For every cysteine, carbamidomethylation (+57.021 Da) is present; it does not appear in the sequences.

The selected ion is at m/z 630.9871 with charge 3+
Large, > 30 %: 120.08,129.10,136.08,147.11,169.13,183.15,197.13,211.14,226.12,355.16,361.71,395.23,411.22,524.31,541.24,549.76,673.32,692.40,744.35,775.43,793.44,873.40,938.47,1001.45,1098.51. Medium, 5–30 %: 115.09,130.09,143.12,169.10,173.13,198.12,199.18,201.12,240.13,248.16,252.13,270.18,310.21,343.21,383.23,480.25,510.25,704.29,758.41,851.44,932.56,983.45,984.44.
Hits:
#1 IPVVDPATPQEAYDFTK | confident, 99%
Modified residues: none
Elemental formula: C87H131N19O28
Precursor error: -0.9 ppm
Intensity explained: 82%
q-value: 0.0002
Source protein: Indolepyruvate oxidoreductase subunit IorA (NAMH_0992, B9L9T4)
Position in protein: 128-144
Order not fixed by the main ion series: I1-P2, V4-D5, P6-A7
Peak annotations:
* 524.31 = b5+
* 226.12 = PQ internal
* 411.22 = PVVD internal
* 873.40 = y7+
* 136.08 = immonium Y
* 549.76 = y9++
* 1098.51 = y9+
* 211.14 = b2+
* 129.10 = y1-H2O+
* 744.35 = y6+
* 673.32 = y5+
* 395.23 = y3+
* 120.08 = immonium F
* 692.40 = b7+
* 147.11 = y1+
* 355.16 = PQE internal
* 541.24 = y9-NH3++
* 1001.45 = y8+
* 197.13 = PV internal
* 169.13 = PV-CO internal
* 775.43 = b8-H2O+
* 793.44 = b8+
* 183.15 = a2+
* 510.25 = y4+
* 248.16 = y2+
* 130.09 = y1-NH3+
* 704.29 = PQEAYD internal
* 198.12 = PQ-CO internal
* 983.45 = y8-H2O+
* 169.10 = PA internal
* 310.21 = b3+

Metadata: Sample: Nautilia sp. PV-1. Experimental condition: strain: PV-1; material: cells; genome: NZ_CP026530. The protein sample was treated with trypsin for digestion. Which instrument? Q Exactive HF.